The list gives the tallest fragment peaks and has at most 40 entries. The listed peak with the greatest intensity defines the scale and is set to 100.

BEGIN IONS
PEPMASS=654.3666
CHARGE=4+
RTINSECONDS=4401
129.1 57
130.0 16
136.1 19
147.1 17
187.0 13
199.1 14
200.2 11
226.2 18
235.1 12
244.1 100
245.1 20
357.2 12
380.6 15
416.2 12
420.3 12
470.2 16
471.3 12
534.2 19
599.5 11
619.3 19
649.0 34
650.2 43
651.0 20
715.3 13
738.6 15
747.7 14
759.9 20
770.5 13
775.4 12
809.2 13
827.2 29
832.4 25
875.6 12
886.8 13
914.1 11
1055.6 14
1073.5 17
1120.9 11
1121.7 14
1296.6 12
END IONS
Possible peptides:
#1 QATHLINALIKDPDKEIDELIPK 99%
Modifications: none | Calculated monoisotopic mass: 2613.4378 Da | Precursor mass error: -0.2 ppm | Cleavages seen: 7 of 22 | Residues whose order the peaks leave open: Q1-I10, K11-D12, P13-D18
Fragment annotation: 147.1 is y1, 244.1 is y2, 357.2 is y3, 470.2 is y4, 599.5 is y5, 1296.6 is y11, 649.0 is y11++, 770.5 is y13++, 1073.5 is b19++, 129.1 is y1-H2O, 226.2 is y2-H2O, 534.2 is b5-NH3, 832.4 is b8-NH3, 827.2 is y14++ or y7, 650.2 is precursor-H2O++++

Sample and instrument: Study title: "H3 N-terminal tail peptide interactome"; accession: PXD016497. Sample species: Xenopus laevis. The sample: material: egg extract; extract: biotinylated H3.3 N-terminal tail peptide pull-down, streptavidin beads. Proteins were subjected to digestion with trypsin. MS2 spectra: HCD, acquired on Orbitrap Fusion. Fragment tolerance: 0.5 m/z.